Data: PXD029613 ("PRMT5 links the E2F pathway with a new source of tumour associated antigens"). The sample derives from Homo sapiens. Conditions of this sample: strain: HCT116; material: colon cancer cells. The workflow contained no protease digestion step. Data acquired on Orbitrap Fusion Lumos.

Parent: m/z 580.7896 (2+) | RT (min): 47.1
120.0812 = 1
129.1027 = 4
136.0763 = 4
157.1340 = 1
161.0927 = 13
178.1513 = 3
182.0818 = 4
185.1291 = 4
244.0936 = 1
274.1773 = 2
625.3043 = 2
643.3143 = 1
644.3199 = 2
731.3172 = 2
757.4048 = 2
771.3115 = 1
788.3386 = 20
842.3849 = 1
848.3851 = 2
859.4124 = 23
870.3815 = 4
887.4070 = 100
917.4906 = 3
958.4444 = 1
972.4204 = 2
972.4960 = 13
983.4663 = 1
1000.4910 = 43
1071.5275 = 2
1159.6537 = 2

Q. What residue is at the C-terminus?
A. Alanine, written A.

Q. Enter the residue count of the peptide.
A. Length: 11 residues.

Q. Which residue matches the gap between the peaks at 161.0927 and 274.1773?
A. The gap amounts to 113.0846; the matching residue is leucine or isoleucine (L/I) at residue mass 113.0841.

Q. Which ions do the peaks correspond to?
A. 157.1340: internal IA-CO, 161.0927: y2, 185.1291: internal IA, 244.0936: b2, 274.1773: y3, 731.3172: b6, 771.3115: b7-NH3, 788.3386: b7, 859.4124: a8, 870.3815: b8-NH3, 887.4070: b8, 917.4906: y9, 972.4960: a9, 983.4663: b9-NH3, 1000.4910: b9, 1071.5275: b10

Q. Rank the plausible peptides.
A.
* NEAREMGVIAA | 99%